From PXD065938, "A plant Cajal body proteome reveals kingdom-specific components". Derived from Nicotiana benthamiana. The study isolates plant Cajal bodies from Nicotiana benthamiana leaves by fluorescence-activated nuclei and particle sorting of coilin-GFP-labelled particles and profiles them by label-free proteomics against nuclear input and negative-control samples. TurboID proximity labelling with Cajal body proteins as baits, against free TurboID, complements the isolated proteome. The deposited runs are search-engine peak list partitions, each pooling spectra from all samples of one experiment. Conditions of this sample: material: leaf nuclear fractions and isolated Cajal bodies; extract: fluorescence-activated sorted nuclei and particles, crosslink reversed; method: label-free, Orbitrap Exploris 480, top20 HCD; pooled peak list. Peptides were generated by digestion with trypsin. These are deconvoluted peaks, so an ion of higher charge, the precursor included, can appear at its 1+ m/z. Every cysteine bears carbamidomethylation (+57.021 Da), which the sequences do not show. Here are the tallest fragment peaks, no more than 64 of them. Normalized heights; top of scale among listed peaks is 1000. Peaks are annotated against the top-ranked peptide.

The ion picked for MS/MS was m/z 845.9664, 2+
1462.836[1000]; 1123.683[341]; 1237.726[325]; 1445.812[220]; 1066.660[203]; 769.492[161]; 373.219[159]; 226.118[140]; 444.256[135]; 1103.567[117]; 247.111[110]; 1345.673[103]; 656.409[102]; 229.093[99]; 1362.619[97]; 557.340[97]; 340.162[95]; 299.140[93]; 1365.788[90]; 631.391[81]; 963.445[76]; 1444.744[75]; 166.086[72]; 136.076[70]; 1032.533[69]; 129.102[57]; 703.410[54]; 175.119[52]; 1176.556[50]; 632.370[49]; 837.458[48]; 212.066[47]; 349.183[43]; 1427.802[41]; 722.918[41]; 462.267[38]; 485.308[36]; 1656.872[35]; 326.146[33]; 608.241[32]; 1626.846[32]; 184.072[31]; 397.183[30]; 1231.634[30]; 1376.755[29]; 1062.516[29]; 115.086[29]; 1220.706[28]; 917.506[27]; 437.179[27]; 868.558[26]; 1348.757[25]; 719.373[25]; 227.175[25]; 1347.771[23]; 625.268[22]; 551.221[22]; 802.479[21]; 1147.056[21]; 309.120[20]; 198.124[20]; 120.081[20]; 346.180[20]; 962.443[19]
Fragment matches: y1 +R 175.119, y3 +PT 373.219, y4 +A 444.256, y5 +L 557.340, y6 +V 656.409, y7 +L 769.492, y8 +V 868.558, y9++ +T 485.308, y10 +P 1066.660, y11 +G 1123.683, y12 +N 1237.726, y13 +Q 1365.788, y14 +P 1462.836, b2 +NN 229.093, b3 +P 326.146, b6 +QNG 625.268, y12-NH3 1220.706, y13-H2O 1347.771, y13-NH3 1348.757, y14-NH3 1445.812, y14-H2O++ 722.918, b2-NH3 212.066, b3-NH3 309.120, b4-NH3 437.179, b5-NH3 551.221, b6-NH3 608.241, precursor-NH3++ 837.458, int(PQ-CO) 198.124, int(PQ) 226.118, int(NPQ) 340.162, int(PQNG) 397.183
Peptide: NNPQNGPTVLVLAPTR (confidence 99%)
Monoisotopic mass: 1689.9162 Da | Error: +1.2 ppm | Neutral mass: 1689.918 Da